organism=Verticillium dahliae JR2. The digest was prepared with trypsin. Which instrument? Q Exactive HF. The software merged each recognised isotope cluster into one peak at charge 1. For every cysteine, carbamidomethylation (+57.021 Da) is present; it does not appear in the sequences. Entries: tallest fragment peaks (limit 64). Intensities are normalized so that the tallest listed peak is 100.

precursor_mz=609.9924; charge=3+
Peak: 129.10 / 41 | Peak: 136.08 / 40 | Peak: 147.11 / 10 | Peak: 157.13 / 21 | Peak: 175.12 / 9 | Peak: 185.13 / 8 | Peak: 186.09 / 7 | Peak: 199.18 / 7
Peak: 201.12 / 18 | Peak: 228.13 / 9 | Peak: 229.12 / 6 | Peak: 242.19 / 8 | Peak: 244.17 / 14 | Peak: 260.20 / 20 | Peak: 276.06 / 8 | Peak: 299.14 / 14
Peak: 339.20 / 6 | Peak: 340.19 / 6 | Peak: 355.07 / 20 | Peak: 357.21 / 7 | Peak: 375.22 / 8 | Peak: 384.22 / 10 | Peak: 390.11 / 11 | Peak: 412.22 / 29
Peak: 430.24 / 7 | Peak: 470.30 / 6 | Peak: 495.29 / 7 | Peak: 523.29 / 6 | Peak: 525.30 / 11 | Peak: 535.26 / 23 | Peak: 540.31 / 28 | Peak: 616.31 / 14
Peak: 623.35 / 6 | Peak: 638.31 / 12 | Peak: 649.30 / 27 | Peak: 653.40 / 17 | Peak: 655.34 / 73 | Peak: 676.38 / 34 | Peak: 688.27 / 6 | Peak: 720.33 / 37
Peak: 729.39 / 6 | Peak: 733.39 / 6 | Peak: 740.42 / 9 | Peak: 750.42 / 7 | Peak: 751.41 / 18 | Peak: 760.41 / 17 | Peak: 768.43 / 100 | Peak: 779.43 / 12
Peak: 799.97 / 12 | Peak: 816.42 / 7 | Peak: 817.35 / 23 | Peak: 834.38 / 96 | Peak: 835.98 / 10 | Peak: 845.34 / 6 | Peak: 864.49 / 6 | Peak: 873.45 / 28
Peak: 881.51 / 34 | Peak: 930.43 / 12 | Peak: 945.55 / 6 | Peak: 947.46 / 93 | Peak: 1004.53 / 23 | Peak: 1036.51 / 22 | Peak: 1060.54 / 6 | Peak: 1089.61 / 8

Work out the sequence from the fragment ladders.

For the precursor at m/z 609.9924 in charge state 3+, the neutral mass is 1826.955 Da.

y-ion ladder, read starting at the C-terminus, from H2O plus a proton (19.018):
y1 147.11: +128.09 = K
y2 260.20: +113.09 = L/I
y3 375.22: +115.02 = D
y4 535.26: +160.04 = C(+57.02)
y5 649.30: +114.04 = N
y6 720.33: +71.03 = A
y7 834.38: +114.05 = N
y8 947.46: +113.08 = L/I
y9 1060.54: +113.08 = L/I
Final y -> MH+: 767.42 = a gap (residues unknown)

The b series goes from the N-terminus, and its starting value is a proton (1.007):
b2 229.12: +228.11 = a gap that may be D + L/I, or E + V, or M + P (this step gives no order)
b3 357.21: +128.09 = K
b(n) 655.34: +298.13 = a gap (residues unknown)
b(n) 768.43: +113.09 = L/I
b(n) 881.51: +113.08 = L/I

Partial sequence: <228.11>K<298.13>LLLNANCDLK. L is written for L/I.

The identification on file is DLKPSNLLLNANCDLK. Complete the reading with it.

- DL: calculated 228.111, observed 228.11
- PSN: calculated 298.128, observed 298.13
Calculated mass 1826.956 Da; observed 1826.955 Da.

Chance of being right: 0.99
Peak annotations: 768.43 b(7); 834.38 y(7); 947.46 y(8); 655.34 b(6); 129.10 y(1)-H2O; 720.33 y(6); 881.51 b(8); 412.22 internal PSNL; 649.30 y(5); 535.26 y(4); 817.35 y(7)-NH3; 260.20 y(2); 201.12 a(2); 751.41 b(7)-NH3; 299.14 internal PSN; 638.31 b(6)-NH3; 930.43 y(8)-NH3; 390.11 internal NCD; 525.30 internal PSNLL; 147.11 y(1); 228.13 internal NL; 375.22 y(3); 242.19 y(2)-H2O; 276.06 internal CD; 357.21 b(3); 750.42 b(7)-H2O; 186.09 internal NA; 340.19 b(3)-NH3; 1060.54 y(9); 339.20 b(3)-H2O; 523.29 b(5)-H2O; 229.12 b(2)